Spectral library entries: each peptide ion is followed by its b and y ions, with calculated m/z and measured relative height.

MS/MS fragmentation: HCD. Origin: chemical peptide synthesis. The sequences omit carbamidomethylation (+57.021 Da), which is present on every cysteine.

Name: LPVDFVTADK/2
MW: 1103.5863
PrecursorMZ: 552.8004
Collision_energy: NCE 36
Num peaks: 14
147.113 130 y1
211.144 220 b2
262.140 230 y2
310.213 20 b3
333.177 200 y3
425.239 30 b4
434.225 450 y4
496.258 420 y9++
533.293 200 y5
572.308 20 b5
680.361 290 y6
795.388 999 y7
894.457 599 y8
991.509 180 y9

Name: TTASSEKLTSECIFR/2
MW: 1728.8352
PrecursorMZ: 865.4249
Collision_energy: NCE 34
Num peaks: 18
175.119 310 y1
203.103 210 b2
322.187 80 y2
577.305 90 y9++
595.302 170 y4
705.341 60 b7
724.345 100 y5
728.859 150 y12++
764.377 150 y13++
811.377 370 y6
818.425 100 b8
912.424 879 y7
1025.508 999 y8
1153.603 450 y9
1282.646 220 y10
1369.678 310 y11
1456.710 190 y12
1527.747 150 y13

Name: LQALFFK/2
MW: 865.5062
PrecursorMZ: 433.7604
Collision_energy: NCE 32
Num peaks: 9
147.113 340 y1
242.150 420 b2
277.670 20 y4++
294.181 999 y2
313.187 280 b3
441.250 579 y3
554.334 180 y4
625.371 739 y5
753.429 200 y6

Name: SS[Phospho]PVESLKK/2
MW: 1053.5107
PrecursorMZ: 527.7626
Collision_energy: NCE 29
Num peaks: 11
147.113 539 y1
255.038 480 b2
275.208 180 y2
388.292 50 y3
400.747 959 y7++
451.159 50 b4
475.324 340 y4
484.247 50 y8++
604.366 689 y5
703.435 519 y6
800.488 999 y7